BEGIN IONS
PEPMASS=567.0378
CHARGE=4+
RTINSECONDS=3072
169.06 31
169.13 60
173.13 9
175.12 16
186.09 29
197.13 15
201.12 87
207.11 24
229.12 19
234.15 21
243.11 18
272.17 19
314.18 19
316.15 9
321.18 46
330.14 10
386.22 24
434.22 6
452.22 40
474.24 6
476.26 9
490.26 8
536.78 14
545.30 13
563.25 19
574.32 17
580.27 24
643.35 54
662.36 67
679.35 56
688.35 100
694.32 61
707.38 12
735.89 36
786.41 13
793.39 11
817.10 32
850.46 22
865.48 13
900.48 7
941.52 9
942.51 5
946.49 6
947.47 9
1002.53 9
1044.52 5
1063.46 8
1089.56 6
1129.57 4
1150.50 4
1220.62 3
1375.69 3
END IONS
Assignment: DISLHSVLHSQTGPVNQMSSK
Confidence in the match: 99%
PTMs: none
Formula: C95H157N29O33S
Monoisotopic mass: 2264.1219 Da
Source protein: Methylcytosine dioxygenase TET2 (Tet2, Q4JK59)
Neutral mass: 2264.122 Da
Order not shown by the fragments: D1-I2, L4-L8, Q11-T12, S20-K21
Labelled peaks:
* 169.13 = int(PV-CO)
* 197.13 = int(PV)
* 201.12 = a2
* 229.12 = b2
* 234.15 = y2
* 243.11 = int(NQ)
* 316.15 = b3
* 321.18 = y3
* 434.22 = y4-H2O
* 452.22 = y4
* 474.24 = y9 2+
* 545.30 = b10 2+
* 563.25 = y5-NH3
* 580.27 = y5
* 679.35 = b13-H2O 2+
* 688.35 = b13 2+
* 694.32 = y6
* 786.41 = b15 2+
* 793.39 = y7
* 865.48 = b8
* 947.47 = y9
* 1002.53 = b9
* 1089.56 = b10
* 1375.69 = b13

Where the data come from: Sample organism: Mus musculus. Sample details: material: nuclear extract; extract: GFP-trap immunoprecipitate. The protein sample was treated with trypsin for digestion. Setup: Q Exactive HF-X, HCD.